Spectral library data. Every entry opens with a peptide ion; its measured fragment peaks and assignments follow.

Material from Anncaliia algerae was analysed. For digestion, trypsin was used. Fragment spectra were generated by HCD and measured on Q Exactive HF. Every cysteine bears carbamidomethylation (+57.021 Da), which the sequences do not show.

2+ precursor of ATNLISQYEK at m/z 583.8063
100.0760[22.7]
101.0714[15.6] [imm(Q)]
102.0553[18.9] [imm(E)]
110.0713[27.6]
120.0812[25.3]
127.0869[15.0]
129.1022[73.4] [y(1)-H2O]
130.0861[36.4] [y(1)-NH3]
136.0755[51.5] [imm(Y)]
145.0974[62.5] [a(2)]
147.1126[48.5] [y(1)]
155.0814[22.5] [b(2)-H2O]
159.1128[14.0]
173.0919[33.6] [b(2)]
173.1288[12.7]
175.1188[17.5]
199.0096[14.1]
199.1800[34.1] [internal LI-CO]
200.1390[42.5] [internal NL-CO]
216.0979[43.9] [internal TN]
217.0846[27.7]
226.0809[13.6]
227.1750[20.5] [internal LI]
228.1358[17.6] [internal NL]
258.1463[21.5] [y(2)-H2O]
269.1245[38.9] [b(3)-H2O]
276.1545[24.1] [y(2)]
287.1355[58.7] [b(3)]
293.1127[19.4] [internal YE]
372.2212[13.5] [a(4)]
400.2198[17.5] [b(4)]
417.4698[12.5]
439.2163[34.3] [y(3)]
566.7020[12.8]
654.3100[100.0] [y(5)]
655.3018[16.9]
767.3932[83.6] [y(6)]
880.4722[21.2] [y(7)]
994.5040[20.5] [y(8)]
1170.5490[14.8]
Probability correct: 0.99

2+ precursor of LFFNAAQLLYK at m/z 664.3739
101.0716[11.6] [imm(Q)]
102.0553[9.9]
110.0717[8.9]
120.0811[100.0] [imm(F)]
129.1020[15.4] [y(1)-H2O]
130.0859[9.0] [y(1)-NH3]
136.0761[10.8] [imm(Y)]
147.1127[20.5] [y(1)]
185.1655[7.3]
219.1491[11.5]
233.1648[47.2] [a(2)]
244.1657[4.8]
246.1803[7.4]
261.1594[20.1] [b(2)]
262.1189[6.5] [internal FN]
267.1498[7.6]
289.0959[5.5]
298.1394[6.2]
310.1750[7.8] [y(2)]
347.2288[6.5]
352.1621[8.0]
399.1871[13.4]
423.2623[5.5] [y(3)]
498.2599[6.9]
499.2283[13.0]
547.3437[10.2]
570.3047[7.9]
598.2947[18.7]
599.3134[5.1] [y(10)-NH3 2+]
614.2605[5.6]
662.3732[22.7]
735.4415[9.7] [y(6)]
775.4534[24.4]
860.3913[19.0]
920.5139[5.4] [y(8)]
927.0330[6.0]
989.4250[5.1]
1067.5992[6.0] [y(9)]
1068.6042[6.1] [y(9) iso1]
1117.4911[7.3]
Probability correct: 0.99

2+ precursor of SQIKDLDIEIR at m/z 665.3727
105.0661[22.0]
110.0716[61.5]
120.0808[90.1]
129.1024[97.4]
130.0864[23.3]
136.0755[100.0]
143.0801[15.4]
147.1126[35.0]
175.1190[41.0] [y(1)]
191.1182[16.1]
197.1285[13.6]
203.6946[10.8]
216.0983[98.4] [b(2)]
216.2453[36.1]
216.2686[14.7]
221.0047[19.9]
223.1555[37.5]
228.1357[18.4]
228.5444[10.8]
242.1855[21.8]
251.1497[26.6]
257.3641[13.2]
260.1954[10.4]
288.2021[42.4] [y(2)]
303.5375[11.5]
436.1606[13.0]
501.2821[13.7] [y(8) 2+]
527.1949[22.8]
530.3273[35.5] [y(4)]
618.7828[13.0]
645.3557[16.3] [y(5)]
758.4435[27.3] [y(6)]
759.4125[16.2]
856.5073[16.0]
873.4642[58.0] [y(7)]
1001.5578[32.3] [y(8)]
1080.5444[22.3]
1114.6495[17.9] [y(9)]
1151.8971[14.1]
Probability correct: 0.99